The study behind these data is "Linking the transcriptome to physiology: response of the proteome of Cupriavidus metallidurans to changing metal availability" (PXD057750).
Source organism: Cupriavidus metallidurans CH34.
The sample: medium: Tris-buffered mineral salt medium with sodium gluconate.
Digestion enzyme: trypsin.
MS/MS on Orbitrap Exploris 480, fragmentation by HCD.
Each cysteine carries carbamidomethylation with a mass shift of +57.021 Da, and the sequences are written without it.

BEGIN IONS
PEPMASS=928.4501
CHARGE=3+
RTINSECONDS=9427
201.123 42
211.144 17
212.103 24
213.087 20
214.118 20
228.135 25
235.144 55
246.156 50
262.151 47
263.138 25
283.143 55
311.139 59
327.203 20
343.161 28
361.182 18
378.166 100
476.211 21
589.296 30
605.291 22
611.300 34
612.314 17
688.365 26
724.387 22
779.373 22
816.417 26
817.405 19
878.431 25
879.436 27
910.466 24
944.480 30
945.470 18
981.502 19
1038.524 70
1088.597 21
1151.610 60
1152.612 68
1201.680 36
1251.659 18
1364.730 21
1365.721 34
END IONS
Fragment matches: 246.156 -> y2 +AR, 361.182 -> y3 +D, 476.211 -> y4 +D, 589.296 -> y5 +I, 688.365 -> y6 +V, 816.417 -> y7 +Q, 944.480 -> y8 +Q, 779.373 -> y13^2, 311.139 -> b2 +YF, 283.143 -> a2
Peptide matches:
1. YFVPDWTFGIQEENLQQVIDDAR	good, 90%
Modified residues: none
Chemical formula: C127H183N31O40
Calculated mass: 2782.3239 Da
Mass error: +1.7 ppm
Bond coverage: 9 of 22
From protein: Sulfur/thiosulfate oxidation protein SoxB (soxB, Q1LHT7)
Position in protein: 242-264